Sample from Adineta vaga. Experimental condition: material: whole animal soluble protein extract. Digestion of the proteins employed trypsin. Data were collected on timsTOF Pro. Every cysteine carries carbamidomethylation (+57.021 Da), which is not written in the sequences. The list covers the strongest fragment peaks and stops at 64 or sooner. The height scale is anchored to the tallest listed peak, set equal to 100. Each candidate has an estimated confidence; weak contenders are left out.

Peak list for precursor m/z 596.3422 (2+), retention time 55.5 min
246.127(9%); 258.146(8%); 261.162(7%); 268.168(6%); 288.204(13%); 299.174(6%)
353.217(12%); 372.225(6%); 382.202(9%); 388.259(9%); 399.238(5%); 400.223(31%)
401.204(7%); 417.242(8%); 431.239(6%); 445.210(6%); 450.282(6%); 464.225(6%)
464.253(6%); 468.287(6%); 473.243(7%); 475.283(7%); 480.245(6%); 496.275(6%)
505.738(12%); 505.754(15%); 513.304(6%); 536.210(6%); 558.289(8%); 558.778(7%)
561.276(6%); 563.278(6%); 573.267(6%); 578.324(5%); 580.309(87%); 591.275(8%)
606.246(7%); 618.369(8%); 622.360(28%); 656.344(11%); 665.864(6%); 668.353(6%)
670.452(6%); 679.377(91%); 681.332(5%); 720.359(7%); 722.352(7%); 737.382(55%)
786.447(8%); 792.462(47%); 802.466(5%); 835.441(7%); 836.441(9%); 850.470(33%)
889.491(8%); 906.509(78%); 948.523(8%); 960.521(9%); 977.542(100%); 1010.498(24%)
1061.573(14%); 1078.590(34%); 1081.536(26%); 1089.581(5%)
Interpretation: ITANLVYELR - 0.99
Modified residues: none | Theoretical neutral mass: 1190.6659 Da | Precursor error: +3.3 ppm | Explained intensity: 54% | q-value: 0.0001 | Stretches of unproven order: L9-R10
Assigned peaks: 268.168: b3-H2O, 288.204: y2, 299.174: internal ANL, 372.225: a4, 399.238: y3-H2O, 400.223: b4, 417.242: y3, 496.275: b5-NH3, 513.304: b5, 563.278: y4-NH3, 580.309: y4, 679.377: y5, 792.462: y6, 906.509: y7, 960.521: y8-NH3, 977.542: y8, 1061.573: y9-NH3, 1078.590: y9